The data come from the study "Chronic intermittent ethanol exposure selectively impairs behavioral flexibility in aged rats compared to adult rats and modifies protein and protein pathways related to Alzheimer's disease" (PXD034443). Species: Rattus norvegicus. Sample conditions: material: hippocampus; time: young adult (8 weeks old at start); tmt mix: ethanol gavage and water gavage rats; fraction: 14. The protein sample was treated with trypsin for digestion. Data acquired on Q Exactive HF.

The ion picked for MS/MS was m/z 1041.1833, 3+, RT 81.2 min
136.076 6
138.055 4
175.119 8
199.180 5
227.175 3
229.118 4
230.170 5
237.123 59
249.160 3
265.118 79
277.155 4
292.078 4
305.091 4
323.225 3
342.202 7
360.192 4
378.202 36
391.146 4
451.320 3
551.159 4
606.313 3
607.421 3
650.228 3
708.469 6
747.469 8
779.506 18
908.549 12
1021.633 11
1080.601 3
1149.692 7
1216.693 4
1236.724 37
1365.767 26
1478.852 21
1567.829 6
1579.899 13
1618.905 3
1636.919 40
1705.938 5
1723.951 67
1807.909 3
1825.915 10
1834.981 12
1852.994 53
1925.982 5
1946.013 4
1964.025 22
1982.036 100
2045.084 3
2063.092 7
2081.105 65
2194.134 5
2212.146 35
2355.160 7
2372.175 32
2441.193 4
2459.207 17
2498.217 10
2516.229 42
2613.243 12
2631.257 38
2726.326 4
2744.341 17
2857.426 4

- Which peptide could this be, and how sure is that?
  #1 TYLLDGSC[Carbamidomethyl]MVEESGTLESQLEATK[TMTpro]R	very strong, 99%

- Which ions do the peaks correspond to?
  Imm-Y at 136.076, y(1) at 175.119, int LL-CO at 199.180, int LL at 227.175, int LD at 229.118, a(2) at 237.123, int YL-CO at 249.160, b(2) at 265.118, int YL at 277.155, int C[Carbamidomethyl]M at 292.078, int GSC[Carbamidomethyl] at 305.091, int LLD at 342.202, b(3)-H2O at 360.192, b(3) at 378.202, int C[Carbamidomethyl]MV at 391.146, b(5) at 606.313, y(2) at 607.421, y(3) at 708.469, y(4) at 779.506, y(5) at 908.549, y(6) at 1021.633, y(7) at 1149.692, y(8) at 1236.724, y(9) at 1365.767, y(10) at 1478.852, y(11) at 1579.899, y(12)-H2O at 1618.905, y(12) at 1636.919, y(13)-H2O at 1705.938, y(13) at 1723.951, y(14)-H2O at 1834.981, y(14) at 1852.994, y(15)-H2O at 1964.025, y(15) at 1982.036, y(16)-H2O at 2063.092, y(16) at 2081.105, y(17)-H2O at 2194.134, y(17) at 2212.146, y(18)-NH3 at 2355.160, y(18) at 2372.175, y(19)-H2O at 2441.193, y(19) at 2459.207, y(20)-H2O at 2498.217, y(20) at 2516.229, y(21)-H2O at 2613.243, y(21) at 2631.257, y(22)-H2O at 2726.326, y(22) at 2744.341, y(23) at 2857.426

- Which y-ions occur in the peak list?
  y1, y2, y3, y4, y5, y6, y7, y8, y9, y10, y11, y12, y13, y14, y15, y16, y17, y18, y19, y20, y21, y22 and y23.